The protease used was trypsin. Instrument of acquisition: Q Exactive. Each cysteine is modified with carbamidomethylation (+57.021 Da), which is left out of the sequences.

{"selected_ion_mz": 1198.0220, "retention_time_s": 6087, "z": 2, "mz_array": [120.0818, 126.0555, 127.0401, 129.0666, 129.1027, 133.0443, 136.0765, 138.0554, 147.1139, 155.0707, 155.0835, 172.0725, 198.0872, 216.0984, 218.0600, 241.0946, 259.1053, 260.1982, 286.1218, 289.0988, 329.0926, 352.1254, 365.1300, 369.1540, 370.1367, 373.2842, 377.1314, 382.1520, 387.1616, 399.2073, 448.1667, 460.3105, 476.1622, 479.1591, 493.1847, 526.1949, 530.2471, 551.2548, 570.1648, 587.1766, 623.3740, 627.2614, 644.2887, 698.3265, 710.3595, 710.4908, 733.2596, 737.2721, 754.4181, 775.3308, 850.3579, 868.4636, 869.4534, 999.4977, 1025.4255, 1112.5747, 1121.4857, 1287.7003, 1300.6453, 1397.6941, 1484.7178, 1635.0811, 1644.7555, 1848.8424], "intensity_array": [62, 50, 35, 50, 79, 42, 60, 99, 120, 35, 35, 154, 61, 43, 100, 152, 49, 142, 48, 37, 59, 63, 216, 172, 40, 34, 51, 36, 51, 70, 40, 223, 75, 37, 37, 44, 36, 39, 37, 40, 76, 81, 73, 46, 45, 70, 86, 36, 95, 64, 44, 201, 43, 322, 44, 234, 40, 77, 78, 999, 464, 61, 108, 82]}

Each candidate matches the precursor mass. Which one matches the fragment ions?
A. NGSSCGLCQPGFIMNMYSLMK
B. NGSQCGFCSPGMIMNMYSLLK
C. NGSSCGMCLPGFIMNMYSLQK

The peptide is NGSQCGFCSPGMIMNMYSLLK (B).

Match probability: 0.99
Explained peaks: 1397.6941 is y12, 1484.7178 is y13, 999.4977 is y8, 1112.5747 is y9, 460.3105 is y4, 365.1300 is int. CGF, 868.4636 is y7, 369.1540 is b4-H2O, 172.0725 is b2, 241.0946 is b3-H2O, 260.1982 is y2, 147.1139 is y1, 1644.7555 is y14, 218.0600 is int. CG, 754.4181 is y6, 733.2596 is b7-H2O, 1848.8424 is y16, 129.1027 is y1-H2O, 1300.6453 is y11, 623.3740 is y5, 644.2887 is int. PGMIMN, 399.2073 is int. PGMI, 120.0818 is F immonium, 198.0872 is int. SQ-H2O, 136.0765 is Y immonium, 387.1616 is b4, 377.1314 is int. MNM, 259.1053 is b3, 286.1218 is int. PGM, 216.0984 is int. SQ, 133.0443 is C(cam) immonium, 370.1367 is b4-NH3, 587.1766 is b6-NH3, 493.1847 is int. QCGF, 530.2471 is int. PGMIM, 373.2842 is y3